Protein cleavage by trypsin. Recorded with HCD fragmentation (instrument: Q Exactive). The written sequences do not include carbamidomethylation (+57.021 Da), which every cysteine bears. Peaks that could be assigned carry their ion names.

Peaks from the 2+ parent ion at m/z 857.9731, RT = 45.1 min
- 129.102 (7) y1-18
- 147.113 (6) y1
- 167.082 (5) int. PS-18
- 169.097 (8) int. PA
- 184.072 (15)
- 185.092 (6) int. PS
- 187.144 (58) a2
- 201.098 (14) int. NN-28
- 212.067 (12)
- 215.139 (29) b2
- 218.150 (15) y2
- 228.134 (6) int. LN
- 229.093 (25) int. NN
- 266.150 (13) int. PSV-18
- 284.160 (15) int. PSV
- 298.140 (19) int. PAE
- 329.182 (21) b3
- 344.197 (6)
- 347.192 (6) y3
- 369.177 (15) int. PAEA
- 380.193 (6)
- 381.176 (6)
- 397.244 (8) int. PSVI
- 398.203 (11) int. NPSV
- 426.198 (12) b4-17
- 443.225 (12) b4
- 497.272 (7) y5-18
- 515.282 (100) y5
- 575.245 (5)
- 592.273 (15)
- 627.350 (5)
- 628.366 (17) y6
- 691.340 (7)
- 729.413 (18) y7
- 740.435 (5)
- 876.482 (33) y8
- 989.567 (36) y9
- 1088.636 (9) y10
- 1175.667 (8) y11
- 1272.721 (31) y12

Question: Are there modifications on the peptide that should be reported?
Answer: No, none to report.

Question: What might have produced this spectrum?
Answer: TLNNPSVIFTLPAEAK (prob. 0.99)

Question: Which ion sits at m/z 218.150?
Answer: For m/z 218.150, the assignment is y2: the last 2 residues (AK), charge 1+.

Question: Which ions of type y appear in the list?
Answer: y1, y2, y3, y5, y6, y7, y8, y9, y10, y11 and y12.